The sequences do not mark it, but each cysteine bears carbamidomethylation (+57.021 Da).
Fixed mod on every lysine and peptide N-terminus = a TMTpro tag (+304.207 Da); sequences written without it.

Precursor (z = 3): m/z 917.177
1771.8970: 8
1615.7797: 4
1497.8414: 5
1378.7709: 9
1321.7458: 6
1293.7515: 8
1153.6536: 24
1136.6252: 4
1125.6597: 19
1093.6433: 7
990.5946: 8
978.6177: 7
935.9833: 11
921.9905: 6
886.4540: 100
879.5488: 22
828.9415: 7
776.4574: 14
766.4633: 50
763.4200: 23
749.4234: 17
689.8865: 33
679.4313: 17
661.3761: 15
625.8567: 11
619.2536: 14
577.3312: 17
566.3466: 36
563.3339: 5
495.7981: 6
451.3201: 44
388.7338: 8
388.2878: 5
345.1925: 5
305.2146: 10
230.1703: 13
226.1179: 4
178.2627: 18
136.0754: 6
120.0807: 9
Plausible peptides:
* VRTDITYPAGFMDVISIDK: secure, 99%
Chemical formula: C112[13C]14H203N25[15N]4O36S
Monoisotopic mass: 2748.5017 Da
Share of listed intensity explained: 89%
Bond coverage: 14 of 18
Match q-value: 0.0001
From protein: Small ribosomal subunit protein eS4 (Rps4x, P62702)
Neutral mass: 2748.509 Da
Annotated peaks:
* 120.08 = immonium F
* 136.08 = immonium Y
* 226.12 = internal PAG
* 305.21 = tag ion
* 388.73 = b4²⁺
* 451.32 = y1
* 495.80 = b6²⁺
* 566.35 = y2
* 577.33 = b7²⁺
* 619.25 = internal PAGFMD
* 625.86 = b8²⁺
* 661.38 = b9²⁺
* 679.43 = y3
* 689.89 = b10²⁺
* 763.42 = b11²⁺
* 766.46 = y4
* 776.46 = b4
* 828.94 = b12²⁺
* 879.55 = y5
* 886.45 = b13²⁺
* 921.99 = y14-H2O²⁺
* 935.98 = b14²⁺
* 978.62 = y6
* 990.59 = b6
* 1093.64 = y7
* 1125.66 = a7
* 1136.63 = b7-NH3
* 1153.65 = b7
* 1293.75 = a9
* 1321.75 = b9
* 1378.77 = b10
* 1771.90 = b13

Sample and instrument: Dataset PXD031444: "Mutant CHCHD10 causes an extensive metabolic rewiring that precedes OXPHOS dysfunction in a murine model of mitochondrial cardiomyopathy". Sample from Mus musculus. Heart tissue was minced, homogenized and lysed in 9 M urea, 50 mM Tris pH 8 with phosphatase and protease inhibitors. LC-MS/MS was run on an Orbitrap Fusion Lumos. Sample conditions: material: heart. The proteins underwent trypsin digestion. Recorded with HCD fragmentation (instrument: Orbitrap Fusion Lumos).